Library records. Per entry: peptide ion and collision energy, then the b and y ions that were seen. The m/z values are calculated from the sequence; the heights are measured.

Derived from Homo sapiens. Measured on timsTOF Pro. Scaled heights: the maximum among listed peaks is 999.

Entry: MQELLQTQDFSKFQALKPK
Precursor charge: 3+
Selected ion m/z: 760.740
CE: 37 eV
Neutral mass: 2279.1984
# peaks
{244.166, 887} [y2]
{372.261, 943} [y3]
{389.149, 543} [b3]
{485.345, 424} [y4]
{502.233, 671} [b4]
{615.317, 631} [b5]
{718.898, 951} [y12 2+]
{743.376, 999} [b6]
{833.452, 775} [y14 2+]
{889.994, 823} [y15 2+]
{946.536, 807} [y16 2+]
{1011.057, 687} [y17 2+]
{1075.086, 623} [y18 2+]
{1436.790, 711} [y12]
END

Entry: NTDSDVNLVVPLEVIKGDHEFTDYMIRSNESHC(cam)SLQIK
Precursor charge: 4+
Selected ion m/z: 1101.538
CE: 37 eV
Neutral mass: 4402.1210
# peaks
{933.453, 243} [y15 2+]
{1041.491, 301} [y17 2+]
{1101.536, 999} [y9]
{1212.108, 287} [b22 2+]
{1269.622, 270} [b23 2+]
END

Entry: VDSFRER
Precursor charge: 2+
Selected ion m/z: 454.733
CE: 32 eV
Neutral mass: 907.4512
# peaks
{304.162, 575} [y2]
{460.263, 400} [y3]
{605.304, 312} [b5]
{607.331, 487} [y4]
{694.363, 343} [y5]
{809.390, 999} [y6]
END

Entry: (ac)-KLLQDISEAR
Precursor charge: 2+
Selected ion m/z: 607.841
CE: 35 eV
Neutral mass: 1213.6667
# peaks
{246.156, 610} [y2]
{284.197, 804} [b2]
{375.199, 999} [y3]
{575.315, 626} [y5]
{931.484, 940} [y8]
{969.525, 787} [b8]
{1044.568, 76} [y9]
END